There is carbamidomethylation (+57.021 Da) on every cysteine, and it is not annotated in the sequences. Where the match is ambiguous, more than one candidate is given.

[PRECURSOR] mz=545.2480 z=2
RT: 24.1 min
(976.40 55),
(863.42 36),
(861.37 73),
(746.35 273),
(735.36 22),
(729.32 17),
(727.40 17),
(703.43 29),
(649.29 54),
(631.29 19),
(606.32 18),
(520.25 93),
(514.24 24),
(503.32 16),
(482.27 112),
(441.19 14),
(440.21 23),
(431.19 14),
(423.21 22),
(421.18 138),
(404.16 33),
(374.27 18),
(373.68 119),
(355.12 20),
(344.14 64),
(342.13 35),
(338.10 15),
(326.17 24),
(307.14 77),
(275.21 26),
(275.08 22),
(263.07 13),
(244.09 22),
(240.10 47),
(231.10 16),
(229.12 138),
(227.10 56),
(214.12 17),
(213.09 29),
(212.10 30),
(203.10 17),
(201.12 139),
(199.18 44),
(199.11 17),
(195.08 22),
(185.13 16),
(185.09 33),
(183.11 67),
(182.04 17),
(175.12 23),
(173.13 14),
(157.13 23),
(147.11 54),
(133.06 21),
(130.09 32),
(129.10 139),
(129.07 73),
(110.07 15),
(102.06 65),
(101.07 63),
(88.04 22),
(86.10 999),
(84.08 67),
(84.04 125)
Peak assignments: y(1) at 147.11, y(2) at 307.14, y(3) at 421.18, y(4) at 520.25, y(5) at 649.29, y(6) at 746.35, y(6)²⁺ at 373.68, y(7) at 861.37, y(7)²⁺ at 431.19, y(8) at 976.40, b(2) at 229.12, b(3) at 344.14, b(4) at 441.19, y(1)-H2O at 129.10, y(1)-NH3 at 130.09, y(3)-NH3 at 404.16, y(5)-H2O at 631.29, y(6)-NH3 at 729.32, a(2) at 201.12, int(DP-CO) at 185.09, int(PE-CO) at 199.11, int(DP) at 213.09, int(VN) at 214.12, int(PE) at 227.10, int(NC) at 275.08, int(PEV) at 326.17, int(DPE) at 342.13, int(PEVN) at 440.21, immonium E-H2O at 84.04, immonium K-NH3 at 84.08, immonium L/I at 86.10, immonium D at 88.04, immonium E at 102.06
Ranked matches: {"IDDPEVNCK": "confident"}
Molecular formula: C44H72N12O18S | Calculated mass: 1088.4808 Da | Mass error: +0.6 ppm | Matched intensity: 77% | Neutral mass: 1088.481 Da

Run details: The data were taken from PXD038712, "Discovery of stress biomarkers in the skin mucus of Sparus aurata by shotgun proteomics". This one is from Sparus aurata. Sample conditions: material: skin mucus; treatment: repeated net-handling. The protein sample was treated with trypsin for digestion. For these measurements the instrument was Q Exactive.